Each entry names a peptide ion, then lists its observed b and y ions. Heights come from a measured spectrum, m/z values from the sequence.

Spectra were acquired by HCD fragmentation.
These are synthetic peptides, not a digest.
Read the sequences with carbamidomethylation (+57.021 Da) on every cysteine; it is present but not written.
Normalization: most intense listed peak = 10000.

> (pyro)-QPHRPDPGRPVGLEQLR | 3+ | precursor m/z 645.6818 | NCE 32
175.119 (600) y1
346.151 (100) b3
357.670 (100) b6²⁺
416.262 (200) y3
456.269 (100) y8²⁺
502.252 (300) b4
512.757 (500) b9²⁺
545.304 (200) y4
611.357 (10000) y11²⁺
714.332 (5098) b6
717.397 (300) y13²⁺
760.392 (200) b14²⁺
824.421 (200) b15²⁺
911.531 (1100) y8

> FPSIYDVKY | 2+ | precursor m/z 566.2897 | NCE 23
182.081 (2600) y1
245.128 (2600) b2
310.176 (1500) y2
332.160 (700) b3
409.245 (4600) y3
444.229 (300) y7²⁺
445.245 (800) b4
475.753 (900) b8²⁺
492.755 (10000) y8²⁺
524.271 (500) y4
608.308 (500) b5
687.335 (2800) y5
723.335 (5098) b6
800.419 (800) y6
822.403 (3501) b7
887.451 (5498) y7
950.498 (1600) b8
984.504 (1500) y8

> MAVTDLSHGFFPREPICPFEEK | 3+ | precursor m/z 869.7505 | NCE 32
147.113 (3401) y1
203.085 (10000) b2
276.155 (2100) y2
302.153 (2200) b3
518.228 (1200) b5
552.266 (1200) y4
631.312 (1300) b6
649.319 (4600) y5
701.345 (1400) y11²⁺
809.350 (2400) y6
876.924 (2300) y14²⁺
945.454 (2500) y15²⁺
988.970 (2400) y16²⁺
1019.487 (1801) y8
1045.512 (1600) y17²⁺
1103.025 (1400) y18²⁺
1153.549 (3601) y19²⁺
1401.683 (2300) y11
1548.752 (1500) y12
1752.841 (1300) y14

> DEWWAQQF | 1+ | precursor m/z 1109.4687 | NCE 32
166.086 (2100) y1
245.077 (3899) b2
294.145 (2000) y2
422.203 (400) y3
431.156 (10000) b3
617.235 (2400) b4
688.273 (1700) b5

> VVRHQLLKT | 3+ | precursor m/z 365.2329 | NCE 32
120.066 (8198) y1
199.144 (500) b2
246.656 (1801) b4²⁺
248.160 (5098) y2
310.685 (10000) b5²⁺
355.245 (5298) b3
361.245 (1200) y3
367.227 (4299) b6²⁺
423.769 (1200) b7²⁺
448.277 (1000) y7²⁺
474.329 (700) y4
492.304 (7202) b4
497.811 (2000) y8²⁺
620.363 (7002) b5
733.447 (3701) b6
846.531 (1801) b7

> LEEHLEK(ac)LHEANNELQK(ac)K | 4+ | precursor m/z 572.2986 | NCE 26
147.113 (600) y1
223.142 (200) y3²⁺
243.134 (800) b2
279.684 (800) y4²⁺
317.218 (2200) y2
391.208 (100) b9³⁺
445.277 (5498) y3
461.237 (100) b7²⁺
495.916 (600) b12³⁺
509.235 (100) b4
533.930 (700) b13³⁺
558.361 (8398) y4
576.944 (500) b14³⁺
586.309 (300) b9²⁺
622.320 (500) b5
639.006 (200) y15³⁺
650.830 (600) b10²⁺
686.349 (1100) b11²⁺
687.404 (500) y5
714.027 (700) b17³⁺
725.034 (200) y17³⁺
743.370 (5400) b12²⁺
751.362 (400) b6
800.392 (10000) b13²⁺
864.913 (6001) b14²⁺
921.468 (500) b7
1034.552 (200) b8

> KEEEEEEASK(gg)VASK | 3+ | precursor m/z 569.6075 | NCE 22
147.113 (2500) y1
234.145 (7100) y2
305.182 (5098) y3
367.214 (3401) y6²⁺
402.732 (5200) y7²⁺
404.250 (5200) y4
452.183 (4199) b7²⁺
467.254 (2300) y8²⁺
487.701 (2500) b8²⁺
645.273 (2800) b5
646.388 (3401) y5
652.286 (1899) b10²⁺
701.820 (2600) b11²⁺
725.339 (1801) y12²⁺
733.420 (10000) y6
737.339 (8901) b12²⁺
774.315 (6201) b6
780.855 (4700) b13²⁺
789.860 (5801) y13²⁺
804.457 (4199) y7
903.358 (8301) b7
974.395 (4700) b8
1061.427 (1300) b9

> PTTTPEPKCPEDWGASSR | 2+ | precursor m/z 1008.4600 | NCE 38
175.119 (700) y1
199.108 (2900) b2
262.151 (200) y2
300.155 (1000) b3
349.183 (400) y3
401.203 (1200) b4
420.220 (300) y4
477.242 (600) y5
582.741 (1000) y10²⁺
627.298 (300) b6
663.321 (10000) y6
695.314 (2100) y12²⁺
778.348 (1100) y7
808.362 (1000) y14²⁺
858.886 (400) y15²⁺
907.390 (300) y8
1004.443 (6602) y9
1164.474 (2700) y10
1292.569 (400) y11
1389.622 (4800) y12
1615.717 (2100) y14

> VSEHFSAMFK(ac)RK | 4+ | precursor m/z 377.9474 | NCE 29
147.113 (500) y1
187.108 (100) b2
237.163 (100) y3²⁺
303.214 (900) y2
310.698 (1899) y4²⁺
316.150 (400) b3
376.218 (2200) y5²⁺
398.546 (10000) y9³⁺
411.736 (1700) y6²⁺
441.561 (500) y10³⁺
455.252 (3999) y7²⁺
470.571 (3301) y11³⁺
473.319 (3501) y3
528.787 (6299) y8²⁺
597.316 (4700) y9²⁺
620.388 (7700) y4
661.837 (200) y10²⁺
751.428 (2800) y5
822.465 (1500) y6
909.497 (3101) y7
1056.566 (1400) y8